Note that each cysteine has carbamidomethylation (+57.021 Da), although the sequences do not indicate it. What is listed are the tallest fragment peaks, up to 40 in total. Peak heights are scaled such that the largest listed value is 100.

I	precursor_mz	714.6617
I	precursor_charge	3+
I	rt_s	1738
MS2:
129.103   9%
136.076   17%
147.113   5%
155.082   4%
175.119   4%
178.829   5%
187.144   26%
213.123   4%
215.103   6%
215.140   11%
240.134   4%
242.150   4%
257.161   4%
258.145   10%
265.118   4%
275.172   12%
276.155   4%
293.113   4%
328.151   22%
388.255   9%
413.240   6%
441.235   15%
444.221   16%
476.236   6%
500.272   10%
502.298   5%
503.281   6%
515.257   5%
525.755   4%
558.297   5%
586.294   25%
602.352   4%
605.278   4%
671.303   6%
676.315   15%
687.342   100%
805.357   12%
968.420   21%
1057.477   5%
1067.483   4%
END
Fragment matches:
- y1, 147.113
- y2, 276.155
- y4, 476.236
- y5, 605.278
- y6, 676.315
- y7, 805.357
- y8, 968.420
- y9, 1067.483
- b2, 215.140
- y1-H2O, 129.103
- y2-H2O, 258.145
- b10-H2O, 1057.477
- a2, 187.144
- internal-LEEK, 500.272
- Imm-Y, 136.076
Proposed peptide: TLEEKDSNASVYEAEAEEK
Reliability: 99%
Mods: none | Error: -0.7 ppm | Backbone bonds with an ion: 9 of 18 | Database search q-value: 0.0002 | Source protein: Tropomyosin-2-like (LOC116295717, A0A6P8I3W1) | Position in protein: 172-190 | Observed mass: 2140.963 Da | Stretches of unproven order: T1-L2, E3-S10, A16-E17

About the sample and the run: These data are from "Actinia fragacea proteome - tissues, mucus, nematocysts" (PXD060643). Sample origin: Actinia fragacea. Experimental condition: extract: SDT buffer protein extract, trypsin digest. The protease used was trypsin. Spectra were acquired by HCD fragmentation; the instrument was Q Exactive HF.